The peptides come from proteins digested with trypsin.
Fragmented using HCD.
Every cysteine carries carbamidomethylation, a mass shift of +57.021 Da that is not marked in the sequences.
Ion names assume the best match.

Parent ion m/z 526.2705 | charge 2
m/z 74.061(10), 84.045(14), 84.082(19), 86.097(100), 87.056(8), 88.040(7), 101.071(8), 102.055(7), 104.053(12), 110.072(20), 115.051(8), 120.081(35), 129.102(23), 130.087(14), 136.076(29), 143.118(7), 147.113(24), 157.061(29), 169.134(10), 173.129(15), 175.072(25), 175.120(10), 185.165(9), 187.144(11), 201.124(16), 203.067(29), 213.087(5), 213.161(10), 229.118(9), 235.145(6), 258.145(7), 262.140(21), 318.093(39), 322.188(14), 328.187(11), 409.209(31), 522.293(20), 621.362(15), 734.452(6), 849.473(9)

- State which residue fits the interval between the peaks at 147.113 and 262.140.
  Delta = 115.027; match: aspartate (D) (residue mass 115.027).

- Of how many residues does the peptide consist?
  A total of 9 residues.

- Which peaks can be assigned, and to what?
  147.11 y1 +K | 262.14 y2 +D | 409.21 y3 +F | 522.29 y4 +I | 621.36 y5 +V | 734.45 y6 +L | 849.47 y7 +D | 203.07 b2 +SD | 318.09 b3 +D | 129.10 y1-H2O | 130.09 y1-NH3 | 175.07 a2 | 185.17 int. LV-CO | 201.12 int. DL-CO | 213.16 int. LV | 229.12 int. DL | 328.19 int. DLV | 84.08 imm K-NH3 | 86.10 imm L/I | 88.04 imm D | 120.08 imm F

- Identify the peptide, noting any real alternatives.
  SDDLVIFDK, high, 99%

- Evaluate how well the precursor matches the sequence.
  The expected m/z is 526.2689, making the error +3.0 ppm.

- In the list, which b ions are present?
  b2 and b3.